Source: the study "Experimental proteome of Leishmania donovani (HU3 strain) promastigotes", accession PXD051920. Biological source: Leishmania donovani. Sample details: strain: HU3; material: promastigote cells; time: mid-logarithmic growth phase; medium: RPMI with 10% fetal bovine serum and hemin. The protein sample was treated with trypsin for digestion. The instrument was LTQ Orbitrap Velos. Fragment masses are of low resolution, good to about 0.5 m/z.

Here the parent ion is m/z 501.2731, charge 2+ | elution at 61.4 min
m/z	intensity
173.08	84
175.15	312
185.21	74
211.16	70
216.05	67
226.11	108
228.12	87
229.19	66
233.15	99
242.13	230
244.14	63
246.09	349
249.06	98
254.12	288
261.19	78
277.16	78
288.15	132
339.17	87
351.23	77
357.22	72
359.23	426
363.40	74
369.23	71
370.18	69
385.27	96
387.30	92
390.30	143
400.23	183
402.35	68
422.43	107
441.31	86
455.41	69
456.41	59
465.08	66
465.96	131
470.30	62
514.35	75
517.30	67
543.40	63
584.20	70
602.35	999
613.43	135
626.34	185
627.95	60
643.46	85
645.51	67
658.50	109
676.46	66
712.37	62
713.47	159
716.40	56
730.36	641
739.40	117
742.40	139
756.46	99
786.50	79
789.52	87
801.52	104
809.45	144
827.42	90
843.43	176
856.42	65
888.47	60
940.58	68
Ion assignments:
m/z 175.15: y1
m/z 228.12: y2-H2O
m/z 244.14: a3
m/z 246.09: y2
m/z 254.12: b3-H2O
m/z 359.23: y3
m/z 400.23: b4
m/z 422.43: y7++
m/z 465.96: y8++
m/z 470.30: y4-H2O
m/z 514.35: b5
m/z 602.35: y5
m/z 626.34: b6-NH3
m/z 712.37: y6-H2O
m/z 730.36: y6
m/z 739.40: b7-NH3
m/z 756.46: b7
m/z 809.45: b8-H2O
m/z 827.42: b8
m/z 843.43: y7
Likeliest peptide: ASLQNELAR, 0.99
Molecular formula: C41H72N14O15
Monoisotopic mass: 1000.5302 Da
Mass error: +1.5 ppm
Neutral mass: 1000.532 Da
Order taken from the database: none